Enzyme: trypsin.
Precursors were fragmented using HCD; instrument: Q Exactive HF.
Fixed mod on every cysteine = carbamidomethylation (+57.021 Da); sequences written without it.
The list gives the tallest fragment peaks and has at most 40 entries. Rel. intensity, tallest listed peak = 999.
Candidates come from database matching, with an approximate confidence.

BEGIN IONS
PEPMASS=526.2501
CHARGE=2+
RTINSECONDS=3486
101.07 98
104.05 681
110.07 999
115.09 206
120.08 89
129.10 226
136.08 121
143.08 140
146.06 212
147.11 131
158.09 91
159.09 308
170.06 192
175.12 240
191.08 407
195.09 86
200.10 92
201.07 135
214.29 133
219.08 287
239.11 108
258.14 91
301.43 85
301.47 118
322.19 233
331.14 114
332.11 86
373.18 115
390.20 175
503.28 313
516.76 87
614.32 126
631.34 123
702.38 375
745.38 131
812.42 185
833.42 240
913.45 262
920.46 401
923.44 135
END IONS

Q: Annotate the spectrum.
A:
147.11,y1
390.20,y3
503.28,y4
631.34,y5
702.38,y6
833.42,y7
920.46,y8
219.08,b2
129.10,y1-H2O
258.14,y2-H2O
373.18,y3-NH3
614.32,y5-NH3
201.07,b2-H2O
332.11,b3-H2O
191.08,a2
200.10,internal AQ
331.14,internal MAQ
101.07,imm. Q
104.05,imm. M

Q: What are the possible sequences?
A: MSMAQLNEK
ID confidence: 0.99

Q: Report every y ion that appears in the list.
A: y1, y3, y4, y5, y6, y7 and y8.